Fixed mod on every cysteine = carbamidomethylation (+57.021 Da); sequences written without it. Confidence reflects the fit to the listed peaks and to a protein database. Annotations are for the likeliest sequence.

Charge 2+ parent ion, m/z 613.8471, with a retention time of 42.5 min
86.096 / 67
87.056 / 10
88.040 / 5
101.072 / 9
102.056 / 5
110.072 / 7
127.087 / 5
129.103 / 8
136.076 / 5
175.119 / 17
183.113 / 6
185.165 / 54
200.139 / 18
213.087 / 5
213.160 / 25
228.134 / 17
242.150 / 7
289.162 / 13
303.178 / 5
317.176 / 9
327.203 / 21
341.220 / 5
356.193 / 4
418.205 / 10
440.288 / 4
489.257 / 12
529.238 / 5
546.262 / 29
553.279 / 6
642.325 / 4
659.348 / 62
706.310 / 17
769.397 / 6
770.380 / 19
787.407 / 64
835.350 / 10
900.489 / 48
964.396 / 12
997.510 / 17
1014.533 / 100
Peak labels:
  175.12 y1+
  289.16 y2+
  418.21 y3+
  546.26 y4+
  659.35 y5+
  787.41 y6+
  900.49 y7+
  1014.53 y8+
  213.16 b2+
  327.20 b3+
  440.29 b4+
  529.24 y4-NH3+
  642.33 y5-NH3+
  769.40 y6-H2O+
  770.38 y6-NH3+
  997.51 y8-NH3+
  185.17 a2+
  200.14 int. LN-CO
  228.13 int. LN
  242.15 int. LQ
  341.22 int. LNL
  356.19 int. NLQ
  86.10 imm(L/I)
  87.06 imm(N)
  101.07 imm(Q)
  102.06 imm(E)
Peptide: VLNLQLQENR [very high, 99%]
Mods: none
Formula: C52H91N17O17
Cleavages seen: 8 of 9
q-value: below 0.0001
Protein's organism: Schistosoma mansoni
Precursor neutral mass: 1225.680 Da
Stretches of unproven order: V1-L2

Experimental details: The material is from Schistosoma mansoni. Sample conditions: material: esophageal fragment; time: adult, 45 days after mouse infection. Cleaved with trypsin.